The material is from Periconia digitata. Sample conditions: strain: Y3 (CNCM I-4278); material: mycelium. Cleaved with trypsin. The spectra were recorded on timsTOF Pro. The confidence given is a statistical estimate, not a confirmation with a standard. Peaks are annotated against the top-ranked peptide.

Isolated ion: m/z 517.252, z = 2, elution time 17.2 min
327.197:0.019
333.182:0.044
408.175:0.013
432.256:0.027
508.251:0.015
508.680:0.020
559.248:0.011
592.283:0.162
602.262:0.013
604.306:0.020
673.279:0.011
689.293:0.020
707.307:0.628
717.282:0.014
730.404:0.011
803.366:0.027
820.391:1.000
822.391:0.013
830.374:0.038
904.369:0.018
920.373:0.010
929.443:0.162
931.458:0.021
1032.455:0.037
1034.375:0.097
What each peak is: 333.182 y3 +ASR; 432.256 y4 +V; 592.283 y5 +C(+57.02); 707.307 y6 +D; 820.391 y7 +I; 327.197 b3 +NVI; 602.262 b5 +DC(+57.02); 689.293 y6-H2O; 803.366 y7-NH3; 508.251 prec-H2O(2+)
Best hit: NVIDC(+57.02)VASR
Certainty: 99%
Modifications: carbamidomethylation on C5 | Monoisotopic mass: 1032.5022 Da | Intensity explained: 80% | Bond coverage: 5 of 8 | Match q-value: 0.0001 | Protein: CFEM domain-containing protein (PDIGIT_LOCUS13822, A0A9W4XR70) | Location: 772-780 | Observed mass: 1032.489 Da